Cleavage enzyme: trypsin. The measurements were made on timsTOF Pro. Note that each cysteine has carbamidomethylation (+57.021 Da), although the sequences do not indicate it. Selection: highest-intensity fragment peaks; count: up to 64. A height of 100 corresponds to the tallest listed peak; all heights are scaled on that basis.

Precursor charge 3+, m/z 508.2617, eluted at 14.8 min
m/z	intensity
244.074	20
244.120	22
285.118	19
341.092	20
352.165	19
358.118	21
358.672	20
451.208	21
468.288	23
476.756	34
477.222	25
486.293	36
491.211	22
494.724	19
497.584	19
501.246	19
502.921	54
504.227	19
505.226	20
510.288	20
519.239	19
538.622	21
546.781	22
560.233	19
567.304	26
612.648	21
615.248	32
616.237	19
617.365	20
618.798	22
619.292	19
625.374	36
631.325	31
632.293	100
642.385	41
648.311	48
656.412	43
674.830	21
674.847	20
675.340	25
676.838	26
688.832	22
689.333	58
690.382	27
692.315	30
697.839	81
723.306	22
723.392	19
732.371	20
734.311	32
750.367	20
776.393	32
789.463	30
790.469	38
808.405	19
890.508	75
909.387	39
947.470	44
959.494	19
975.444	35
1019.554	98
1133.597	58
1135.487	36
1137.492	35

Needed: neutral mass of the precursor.
Computed: 1521.763 Da. Method: (m/z − 1.00728) × 3.

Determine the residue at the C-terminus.
K, that is, lysine.

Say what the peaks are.
468.29 = y4-H2O | 486.29 = y4 | 504.23 = b4 | 510.29 = y8^2 | 519.24 = b8^2 | 567.30 = y9^2 | 615.25 = b5-H2O | 616.24 = b5-NH3 | 625.37 = y5-NH3 | 632.29 = b10^2 | 642.39 = y5 | 688.83 = b11^2 | 689.33 = y11-NH3^2 | 697.84 = y11^2 | 734.31 = b6 | 789.46 = y6 | 890.51 = y7 | 1019.55 = y8 | 1133.60 = y9

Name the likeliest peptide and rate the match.
KCTNETFRPELK (0.99)

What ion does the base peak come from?
The peak at m/z 632.293 belongs to b10^2, i.e. the first 10 residues (KCTNETFRPE), charge 2+.

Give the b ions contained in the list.
b4, b6, b8, b10 and b11.